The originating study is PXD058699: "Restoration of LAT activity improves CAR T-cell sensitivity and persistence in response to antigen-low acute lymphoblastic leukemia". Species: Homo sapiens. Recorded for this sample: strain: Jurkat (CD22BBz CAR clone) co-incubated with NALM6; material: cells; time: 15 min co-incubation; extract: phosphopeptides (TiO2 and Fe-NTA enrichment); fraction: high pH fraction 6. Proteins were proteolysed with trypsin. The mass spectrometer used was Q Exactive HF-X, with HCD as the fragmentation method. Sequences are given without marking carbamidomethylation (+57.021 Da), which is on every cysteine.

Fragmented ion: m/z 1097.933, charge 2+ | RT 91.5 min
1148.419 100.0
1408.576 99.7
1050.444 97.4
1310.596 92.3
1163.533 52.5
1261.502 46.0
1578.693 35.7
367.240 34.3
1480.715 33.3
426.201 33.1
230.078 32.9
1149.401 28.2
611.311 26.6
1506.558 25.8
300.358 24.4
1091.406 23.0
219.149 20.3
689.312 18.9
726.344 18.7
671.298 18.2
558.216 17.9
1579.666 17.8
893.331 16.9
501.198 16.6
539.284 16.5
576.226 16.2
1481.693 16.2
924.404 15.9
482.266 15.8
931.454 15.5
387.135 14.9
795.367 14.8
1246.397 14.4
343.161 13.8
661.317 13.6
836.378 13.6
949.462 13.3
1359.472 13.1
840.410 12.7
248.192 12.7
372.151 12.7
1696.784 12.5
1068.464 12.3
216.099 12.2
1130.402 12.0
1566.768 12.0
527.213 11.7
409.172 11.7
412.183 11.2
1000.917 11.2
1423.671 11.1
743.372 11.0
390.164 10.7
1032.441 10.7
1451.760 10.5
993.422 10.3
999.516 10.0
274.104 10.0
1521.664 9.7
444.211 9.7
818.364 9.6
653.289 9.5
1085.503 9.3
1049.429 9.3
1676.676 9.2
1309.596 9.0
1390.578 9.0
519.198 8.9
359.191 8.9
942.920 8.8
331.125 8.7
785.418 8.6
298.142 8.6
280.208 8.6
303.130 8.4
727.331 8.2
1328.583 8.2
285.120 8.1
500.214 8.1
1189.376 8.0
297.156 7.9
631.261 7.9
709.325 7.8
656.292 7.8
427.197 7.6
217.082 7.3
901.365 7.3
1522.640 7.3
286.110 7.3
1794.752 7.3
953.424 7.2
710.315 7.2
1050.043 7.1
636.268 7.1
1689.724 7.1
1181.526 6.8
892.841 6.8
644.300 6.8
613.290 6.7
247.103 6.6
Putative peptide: SSQSEGIFLGS(ph)ES(ph)DEDSVR(+6) 99%
Mods: phosphorylation on S11, phosphorylation on S13 and a heavy SILAC label on R19
Share of listed intensity explained: 46%
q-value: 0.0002
From protein: Histone-lysine N-methyltransferase SETD2 (SETD2, Q9BYW2)
Position in protein: 311-329
Residues the ladder does not order: S1-Q3, S11-E12, V18-R19
Ion assignments:
1148.42: y10-H3PO4
1408.58: y12-H3PO4
1261.50: y11-H3PO4
1578.69: y14-H3PO4
367.24: y3
611.31: y5
1506.56: y12
1091.41: y9-H3PO4
689.31: b7
726.34: y6
671.30: b7-H2O
558.22: b6-H2O
893.33: y7
501.20: b5-H2O
576.23: b6
924.40: y8-H3PO4
482.27: y4
931.45: b9-H2O
795.37: y7-H3PO4
1246.40: y10
661.32: a7
836.38: b8
949.46: b9
1359.47: y11
372.15: b4-H2O
216.10: int. SQ
390.16: b4
274.10: int. SEG
1521.66: y13-H3PO4
818.36: b8-H2O
1676.68: y14
519.20: b5
280.21: y2
303.13: b3
285.12: b3-H2O
1189.38: y9
631.26: y11-H3PO4^2
217.08: int. SE
1794.75: y16-H3PO4